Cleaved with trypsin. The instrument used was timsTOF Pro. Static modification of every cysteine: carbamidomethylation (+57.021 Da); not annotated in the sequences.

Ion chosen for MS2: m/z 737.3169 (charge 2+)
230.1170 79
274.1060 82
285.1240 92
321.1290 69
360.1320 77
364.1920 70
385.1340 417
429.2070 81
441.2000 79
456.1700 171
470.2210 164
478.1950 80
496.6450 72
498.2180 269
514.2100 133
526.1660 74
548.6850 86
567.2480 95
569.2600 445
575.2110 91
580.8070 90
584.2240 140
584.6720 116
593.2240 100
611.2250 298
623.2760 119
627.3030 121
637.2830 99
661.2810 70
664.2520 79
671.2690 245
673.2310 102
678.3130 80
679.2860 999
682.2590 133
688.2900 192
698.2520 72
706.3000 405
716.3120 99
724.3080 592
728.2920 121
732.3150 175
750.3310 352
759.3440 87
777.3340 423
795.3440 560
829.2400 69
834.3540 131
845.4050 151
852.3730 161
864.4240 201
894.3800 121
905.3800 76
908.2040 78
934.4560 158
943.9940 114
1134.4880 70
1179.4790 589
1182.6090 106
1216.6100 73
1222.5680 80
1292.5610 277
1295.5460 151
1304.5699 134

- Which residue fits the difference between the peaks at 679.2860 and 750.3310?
  The spacing comes out at 71.0450. That corresponds to alanine (A), residue mass 71.0371.

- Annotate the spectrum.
  274.1060 b3 | 385.1340 GPDD internal | 441.2000 PDDI internal | 593.2240 b6-H2O | 611.2250 b6 | 661.2810 y6-H2O | 679.2860 y6 | 706.3000 b7-H2O | 724.3080 b7 | 732.3150 y7-H2O | 750.3310 y7 | 777.3340 b8-H2O | 795.3440 b8 | 834.3540 b9-H2O | 845.4050 y8-H2O | 852.3730 b9 | 1179.4790 b12 | 1292.5610 b13

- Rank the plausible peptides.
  {"SADSSYLAGPDDIY": "99%"}

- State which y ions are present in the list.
  y6 and y7.